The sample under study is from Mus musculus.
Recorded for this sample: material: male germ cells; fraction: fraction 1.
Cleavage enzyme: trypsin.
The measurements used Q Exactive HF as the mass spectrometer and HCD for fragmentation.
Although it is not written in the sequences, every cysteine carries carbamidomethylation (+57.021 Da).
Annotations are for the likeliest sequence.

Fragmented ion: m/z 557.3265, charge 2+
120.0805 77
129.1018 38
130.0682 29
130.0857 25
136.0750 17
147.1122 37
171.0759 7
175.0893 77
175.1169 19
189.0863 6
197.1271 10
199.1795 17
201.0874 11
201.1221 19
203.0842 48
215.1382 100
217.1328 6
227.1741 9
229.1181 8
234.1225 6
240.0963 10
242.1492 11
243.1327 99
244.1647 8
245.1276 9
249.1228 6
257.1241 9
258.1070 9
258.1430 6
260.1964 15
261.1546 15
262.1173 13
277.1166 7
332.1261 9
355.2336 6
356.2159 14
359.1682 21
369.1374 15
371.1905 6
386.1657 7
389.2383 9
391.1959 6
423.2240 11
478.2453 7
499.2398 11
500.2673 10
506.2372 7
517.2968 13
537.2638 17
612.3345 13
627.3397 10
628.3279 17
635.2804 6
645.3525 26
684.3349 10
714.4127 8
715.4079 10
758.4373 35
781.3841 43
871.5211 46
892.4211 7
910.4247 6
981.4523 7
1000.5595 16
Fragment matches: y1 at 147.1122; y2 at 260.1964; y3 at 389.2383; y4 at 517.2968; y5 at 645.3525; y6 at 758.4373; y7 at 871.5211; y8 at 1000.5595; b2 at 243.1327; b3 at 356.2159; y1-H2O at 129.1018; y1-NH3 at 130.0857; y4-NH3 at 500.2673; y5-H2O at 627.3397; y5-NH3 at 628.3279; a2 at 215.1382; internal-LLQ at 355.2336; internal-QEI at 371.1905; internal-QQE at 386.1657
Likeliest peptide: LELLQQEIK (prob. 99%)
Calculated monoisotopic mass: 1112.6441 Da; Share of listed intensity explained: 44%; Bond coverage: 8 of 8; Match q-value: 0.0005; From protein: Protein MIS12 homolog (Mis12, Q9CY25); Residues: 115-123; Protein's organism: Mus musculus; Measured neutral mass: 1112.638 Da; Order not fixed by the main ion series: none
Probable co-eluting peptide: MAEPFNFEK, 2+, precursor 556.75. Ions: b2 at 203.0842; b3 at 332.1261; y3 at 423.2240; y4 at 537.2638; y5 at 684.3349; y6 at 781.3841; y7 at 910.4247